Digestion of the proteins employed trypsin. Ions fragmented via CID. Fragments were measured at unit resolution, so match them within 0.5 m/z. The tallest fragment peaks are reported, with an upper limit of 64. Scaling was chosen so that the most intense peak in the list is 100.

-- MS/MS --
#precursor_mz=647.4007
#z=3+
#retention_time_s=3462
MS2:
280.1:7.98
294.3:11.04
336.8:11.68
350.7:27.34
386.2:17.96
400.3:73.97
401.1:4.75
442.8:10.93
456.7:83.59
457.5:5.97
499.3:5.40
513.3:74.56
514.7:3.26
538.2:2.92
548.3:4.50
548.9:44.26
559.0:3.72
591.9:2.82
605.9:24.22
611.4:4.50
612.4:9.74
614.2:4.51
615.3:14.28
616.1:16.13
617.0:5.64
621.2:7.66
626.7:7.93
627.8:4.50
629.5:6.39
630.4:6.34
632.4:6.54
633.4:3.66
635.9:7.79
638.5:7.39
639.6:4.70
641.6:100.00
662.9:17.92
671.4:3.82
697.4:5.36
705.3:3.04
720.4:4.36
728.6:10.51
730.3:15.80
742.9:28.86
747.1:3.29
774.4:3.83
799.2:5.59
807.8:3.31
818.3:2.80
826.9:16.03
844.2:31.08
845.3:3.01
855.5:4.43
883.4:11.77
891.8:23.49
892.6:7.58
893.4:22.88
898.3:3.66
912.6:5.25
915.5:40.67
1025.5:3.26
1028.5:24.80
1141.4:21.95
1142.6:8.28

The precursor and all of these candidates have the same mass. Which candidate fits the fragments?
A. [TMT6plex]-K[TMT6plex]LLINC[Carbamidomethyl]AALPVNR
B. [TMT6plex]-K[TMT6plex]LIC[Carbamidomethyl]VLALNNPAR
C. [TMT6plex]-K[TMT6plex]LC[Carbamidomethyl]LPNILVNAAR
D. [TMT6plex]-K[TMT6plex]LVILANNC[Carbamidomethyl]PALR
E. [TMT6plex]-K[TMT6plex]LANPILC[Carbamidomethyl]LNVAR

Candidate D.

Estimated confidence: secure, 99%
Matched peaks: parent-H2O 3+ at 641.6, b4 2+ at 456.7, b5 2+ at 513.3, b3 2+ at 400.3, b6 2+ at 548.9, y8 at 915.5, y7 at 844.2, b9 2+ at 742.9, b2 2+ at 350.7, y9 at 1028.5, b7 2+ at 605.9, y10 at 1141.4, b8 2+ at 662.9, y5 at 616.1, b11 2+ at 826.9, y6 at 730.3, b12 2+ at 883.4, b1 2+ at 294.3, y10 13C at 1142.6, y5 13C at 617.0, b4 at 912.6, y9 2+ at 514.7, y7 13C at 845.3